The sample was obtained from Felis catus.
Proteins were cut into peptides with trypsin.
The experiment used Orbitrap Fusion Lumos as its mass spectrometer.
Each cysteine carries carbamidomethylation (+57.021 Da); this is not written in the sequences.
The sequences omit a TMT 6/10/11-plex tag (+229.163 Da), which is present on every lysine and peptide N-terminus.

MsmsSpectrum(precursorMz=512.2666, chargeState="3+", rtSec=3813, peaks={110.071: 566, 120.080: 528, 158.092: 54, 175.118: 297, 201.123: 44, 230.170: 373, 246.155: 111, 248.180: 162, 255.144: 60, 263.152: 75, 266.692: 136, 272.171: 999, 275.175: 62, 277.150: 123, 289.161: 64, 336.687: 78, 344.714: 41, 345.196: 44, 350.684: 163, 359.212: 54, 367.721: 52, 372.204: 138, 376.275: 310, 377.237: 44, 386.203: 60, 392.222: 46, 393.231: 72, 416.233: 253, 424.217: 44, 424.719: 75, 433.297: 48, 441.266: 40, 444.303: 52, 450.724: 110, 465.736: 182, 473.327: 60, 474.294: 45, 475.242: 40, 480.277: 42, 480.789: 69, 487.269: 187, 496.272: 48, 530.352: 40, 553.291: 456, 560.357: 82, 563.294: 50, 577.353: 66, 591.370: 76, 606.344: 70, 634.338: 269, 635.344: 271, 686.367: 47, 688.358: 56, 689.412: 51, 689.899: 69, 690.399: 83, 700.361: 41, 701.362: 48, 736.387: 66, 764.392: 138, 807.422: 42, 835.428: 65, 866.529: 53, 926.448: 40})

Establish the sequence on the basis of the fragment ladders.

In neutral form, the 3+ precursor at m/z 512.2666 has a mass of 1533.778 Da.

y ladder from the C-terminus, baseline water + proton = 19.018:
y1 175.118: +156.100 = R
y2 246.155: +71.037 = A
y ion 635.344: +389.189 = a gap, left open
y ion 764.392: +129.048 = E
Last y ion to whole peptide (MH+): 770.39 = a gap, left open

We read the b series from the N-terminus, starting from a proton (1.007):
b1 359.212: +358.205 = E with the terminal +229.16
b2 487.269: +128.057 = Q
b3 634.338: +147.069 = F

b 634.338 plus y 764.392 differs from the neutral mass plus two protons by 137.06 = H

What the steps support is EQFHE[389.189 Da]AR; they leave the rest open.

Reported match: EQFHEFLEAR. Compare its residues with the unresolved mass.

389.189 = FLE (calculated 389.195)
Total: 1533.778 Da calculated, 1533.778 Da from the precursor.

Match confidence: almost certain
Assignments: 110.071 [imm. H], 120.080 [imm. F], 158.092 [y1-17], 175.118 [y1], 230.170 [whole tag], 246.155 [y2], 359.212 [b1], 386.203 [b4^2], 450.724 [b5^2], 487.269 [b2], 606.344 [a3], 634.338 [b3], 635.344 [y5], 764.392 [y6]